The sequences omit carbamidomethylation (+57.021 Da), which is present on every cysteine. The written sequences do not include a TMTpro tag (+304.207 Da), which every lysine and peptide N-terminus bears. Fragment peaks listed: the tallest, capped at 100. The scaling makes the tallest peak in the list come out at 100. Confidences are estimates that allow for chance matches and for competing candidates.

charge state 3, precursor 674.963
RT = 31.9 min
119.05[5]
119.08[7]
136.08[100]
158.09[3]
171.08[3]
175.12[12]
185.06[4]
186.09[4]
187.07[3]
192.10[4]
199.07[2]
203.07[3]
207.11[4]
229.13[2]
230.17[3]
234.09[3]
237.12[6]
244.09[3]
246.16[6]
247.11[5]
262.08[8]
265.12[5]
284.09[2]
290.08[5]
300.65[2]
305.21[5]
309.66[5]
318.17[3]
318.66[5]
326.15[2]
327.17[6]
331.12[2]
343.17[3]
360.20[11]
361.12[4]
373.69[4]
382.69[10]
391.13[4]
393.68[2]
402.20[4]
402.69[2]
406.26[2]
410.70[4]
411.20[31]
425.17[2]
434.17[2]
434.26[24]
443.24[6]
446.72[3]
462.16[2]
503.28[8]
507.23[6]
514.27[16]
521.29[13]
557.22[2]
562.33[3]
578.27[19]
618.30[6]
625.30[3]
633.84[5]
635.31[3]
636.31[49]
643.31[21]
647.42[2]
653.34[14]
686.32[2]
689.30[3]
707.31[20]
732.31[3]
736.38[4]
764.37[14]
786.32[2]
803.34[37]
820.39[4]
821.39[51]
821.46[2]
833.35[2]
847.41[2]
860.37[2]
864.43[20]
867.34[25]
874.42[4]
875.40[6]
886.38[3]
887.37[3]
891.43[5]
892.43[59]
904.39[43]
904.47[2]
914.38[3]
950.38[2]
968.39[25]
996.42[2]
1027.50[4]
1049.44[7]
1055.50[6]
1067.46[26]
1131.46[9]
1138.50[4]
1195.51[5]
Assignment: ESDQGAYTCEAM[+15.9949]NAR (firm)
Molecular formula: C74[13C]7H128N22[15N]2O32S2; Protein match: Basement membrane-specific heparan sulfate proteoglycan core protein (HSPG2, P98160); Organism: Homo sapiens; Order not fixed by the main ion series: none
Assignments: 136.08 (immonium Y); 158.09 (y1-NH3); 175.12 (y1); 185.06 (SD-H2O internal); 186.09 (QG internal); 203.07 (SD internal); 229.13 (y2-NH3); 234.09 (TC-CO internal); 237.12 (YT-CO internal); 244.09 (DQ internal); 246.16 (y2); 247.11 (YT-H2O internal); 262.08 (TC internal); 265.12 (YT internal); 290.08 (CE internal); 305.21 (whole tag); 331.12 (SDQ internal); 343.17 (y3-NH3); 360.20 (y3); 361.12 (CEA internal); 391.13 (TCE internal); 406.26 (a1); 425.17 (y7-H2O++); 434.17 (y7++); 434.26 (b1); 443.24 (y4-CH4SO); 462.16 (TCEA internal); 503.28 (b2-H2O); 507.23 (y4); 514.27 (y5-CH4SO); 521.29 (b2); 557.22 (y9-H2O++); 578.27 (y5); 618.30 (b3-H2O); 636.31 (b3); 643.31 (y6-CH4SO); 689.30 (y6-H2O); 707.31 (y6); 736.38 (a4); 764.37 (b4); 786.32 (y14-H2O++); 803.34 (y7-CH4SO); 821.39 (b5); 864.43 (a6); 867.34 (y7); 874.42 (b6-H2O); 875.40 (b6-NH3); 892.43 (b6); 904.39 (y8-CH4SO); 950.38 (y8-H2O); 968.39 (y8); 1027.50 (a7); 1055.50 (b7); 1067.46 (y9-CH4SO); 1131.46 (y9); 1138.50 (y10-CH4SO); 1195.51 (y11-CH4SO)

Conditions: The material is from Homo sapiens. The sample was digested using trypsin. Spectra were recorded on Orbitrap Exploris 480 using HCD fragmentation.